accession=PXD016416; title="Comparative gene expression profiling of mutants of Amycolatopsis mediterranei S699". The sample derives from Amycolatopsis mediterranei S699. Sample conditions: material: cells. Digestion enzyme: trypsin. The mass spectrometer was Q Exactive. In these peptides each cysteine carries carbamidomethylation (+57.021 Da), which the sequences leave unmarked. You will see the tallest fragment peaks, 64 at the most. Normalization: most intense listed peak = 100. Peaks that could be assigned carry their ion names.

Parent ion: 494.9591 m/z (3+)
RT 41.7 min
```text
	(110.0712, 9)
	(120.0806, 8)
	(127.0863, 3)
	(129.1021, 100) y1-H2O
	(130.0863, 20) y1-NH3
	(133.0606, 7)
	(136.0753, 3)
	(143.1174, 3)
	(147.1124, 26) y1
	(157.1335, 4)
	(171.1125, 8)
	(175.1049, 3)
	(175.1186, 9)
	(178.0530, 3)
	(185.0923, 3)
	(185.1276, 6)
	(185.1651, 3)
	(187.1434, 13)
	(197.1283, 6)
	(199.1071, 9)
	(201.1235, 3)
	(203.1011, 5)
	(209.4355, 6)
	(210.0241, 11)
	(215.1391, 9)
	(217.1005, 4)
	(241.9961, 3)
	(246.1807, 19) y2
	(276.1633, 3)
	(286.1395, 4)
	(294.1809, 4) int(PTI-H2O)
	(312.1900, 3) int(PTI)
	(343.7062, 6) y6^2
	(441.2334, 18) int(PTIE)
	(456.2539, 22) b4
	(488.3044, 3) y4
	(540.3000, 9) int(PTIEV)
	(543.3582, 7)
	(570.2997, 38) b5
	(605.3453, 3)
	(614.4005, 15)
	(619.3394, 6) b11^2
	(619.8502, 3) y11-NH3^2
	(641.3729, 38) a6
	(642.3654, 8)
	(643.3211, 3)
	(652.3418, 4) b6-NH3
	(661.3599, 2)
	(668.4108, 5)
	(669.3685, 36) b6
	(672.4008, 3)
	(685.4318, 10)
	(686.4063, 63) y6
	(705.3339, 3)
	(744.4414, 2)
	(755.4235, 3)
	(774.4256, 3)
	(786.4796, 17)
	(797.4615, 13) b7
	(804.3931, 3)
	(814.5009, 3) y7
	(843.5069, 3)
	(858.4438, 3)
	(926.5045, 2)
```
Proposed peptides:
* RALDNVKPTIEVK 0.99
Chemical formula: C65H115N19O20
Mass error: -0.7 ppm
Explained intensity: 64%
Bonds covered: 7 of 12
Organism: Amycolatopsis mediterranei
Precursor neutral mass: 1481.855 Da
Probable second peptide in the scan: TTTAAALALR (2+, m/z 494.79): y1 = 175.1186 | b2 = 203.1011 | y5 = 543.3582 | y6 = 614.4005 | y7 = 685.4318 | y8 = 786.4796